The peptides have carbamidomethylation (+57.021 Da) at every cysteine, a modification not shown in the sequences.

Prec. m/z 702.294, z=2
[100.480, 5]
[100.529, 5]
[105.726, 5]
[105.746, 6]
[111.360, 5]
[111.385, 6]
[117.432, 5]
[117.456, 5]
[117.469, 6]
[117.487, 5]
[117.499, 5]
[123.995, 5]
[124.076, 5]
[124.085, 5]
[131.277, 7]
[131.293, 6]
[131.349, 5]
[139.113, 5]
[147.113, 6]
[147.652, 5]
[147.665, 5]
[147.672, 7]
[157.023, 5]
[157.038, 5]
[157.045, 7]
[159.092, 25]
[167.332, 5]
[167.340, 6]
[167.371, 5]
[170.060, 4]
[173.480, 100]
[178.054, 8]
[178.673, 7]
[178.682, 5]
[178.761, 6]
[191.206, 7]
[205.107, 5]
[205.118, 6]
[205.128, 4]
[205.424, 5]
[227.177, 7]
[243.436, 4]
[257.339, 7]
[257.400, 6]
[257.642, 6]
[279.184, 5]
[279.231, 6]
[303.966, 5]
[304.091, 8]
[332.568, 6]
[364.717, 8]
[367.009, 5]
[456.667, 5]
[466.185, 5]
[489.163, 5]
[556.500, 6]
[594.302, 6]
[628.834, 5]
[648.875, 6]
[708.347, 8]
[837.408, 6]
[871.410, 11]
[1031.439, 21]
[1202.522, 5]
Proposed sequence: DAWCYNFSGQR - 90%
Elemental formula: C61H82N18O19S; Matched intensity: 14%; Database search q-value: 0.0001; From protein: Adenine specific DNA methyltransferase, putative (DVU_2175, Q72A22); Location: 1214-1224; Species: Nitratidesulfovibrio vulgaris; Precursor neutral mass: 1402.573 Da; Residues the ladder does not order: D1-W3, F7-R11
Ion assignments: y5 (594.302) | y6 (708.347) | y7 (871.410) | y8 (1031.439) | immonium W (159.092)

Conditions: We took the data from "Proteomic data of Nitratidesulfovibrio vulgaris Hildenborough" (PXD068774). The sample originates from Nitratidesulfovibrio vulgaris str. Hildenborough. Sample conditions: strain: Hildenborough DSM 644; material: whole cell pellet; treatment: no sulfamethoxazole; dose: 0 µM; medium: hydrogen, acetate, sulfate; time: day 31, late stationary phase; extract: tryptic digest of crude extract. Proteolysis: trypsin. Acquisition: HCD on Orbitrap Fusion.